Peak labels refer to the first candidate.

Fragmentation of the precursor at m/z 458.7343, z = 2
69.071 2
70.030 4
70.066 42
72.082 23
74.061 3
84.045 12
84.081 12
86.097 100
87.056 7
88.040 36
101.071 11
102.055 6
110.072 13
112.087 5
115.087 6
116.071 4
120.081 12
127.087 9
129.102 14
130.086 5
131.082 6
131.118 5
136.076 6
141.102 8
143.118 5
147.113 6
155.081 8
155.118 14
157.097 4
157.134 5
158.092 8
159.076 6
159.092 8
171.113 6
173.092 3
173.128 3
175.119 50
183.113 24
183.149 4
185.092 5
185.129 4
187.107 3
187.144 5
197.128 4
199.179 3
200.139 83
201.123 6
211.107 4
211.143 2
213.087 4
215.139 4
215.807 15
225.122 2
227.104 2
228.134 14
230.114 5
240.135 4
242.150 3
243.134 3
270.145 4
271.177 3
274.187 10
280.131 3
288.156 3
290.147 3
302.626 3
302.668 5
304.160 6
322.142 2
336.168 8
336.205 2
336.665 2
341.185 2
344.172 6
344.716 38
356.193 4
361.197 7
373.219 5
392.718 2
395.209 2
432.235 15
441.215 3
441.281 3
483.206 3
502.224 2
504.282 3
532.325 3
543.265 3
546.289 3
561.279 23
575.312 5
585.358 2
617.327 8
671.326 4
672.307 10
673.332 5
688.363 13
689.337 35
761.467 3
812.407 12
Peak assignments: 84.045 -> E-H2O immonium | 86.097 -> L/I immonium | 87.056 -> a1 | 101.071 -> Q immonium | 102.055 -> E immonium | 112.087 -> R-NH3 immonium | 158.092 -> y1-NH3 | 159.092 -> W immonium | 175.119 -> y1 | 200.139 -> a2 | 211.107 -> b2-NH3 | 228.134 -> b2 | 242.150 -> int. LQ | 336.168 -> y5-H2O++ | 344.172 -> y2-NH3 | 356.193 -> b3 | 361.197 -> y2 | 432.235 -> y3 | 543.265 -> y4-H2O | 561.279 -> y4 | 671.326 -> y5-H2O | 672.307 -> y5-NH3 | 689.337 -> y5
Peptide call: NLQEAWR (high)
Molecular formula: C40H61N13O12; Precursor mass error: -2.4 ppm; Stretches of unproven order: N1-L2

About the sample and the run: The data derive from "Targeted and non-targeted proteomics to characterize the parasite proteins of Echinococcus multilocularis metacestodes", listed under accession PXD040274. The analysed material came from Echinococcus multilocularis. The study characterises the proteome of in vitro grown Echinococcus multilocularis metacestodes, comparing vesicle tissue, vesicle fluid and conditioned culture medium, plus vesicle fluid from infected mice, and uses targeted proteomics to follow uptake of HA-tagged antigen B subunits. Conditions of this sample: material: metacestode vesicle tissue; method: nanoLC C18, Q Exactive, data-dependent label-free. Proteins were subjected to digestion with trypsin. Ion dissociation was performed by HCD.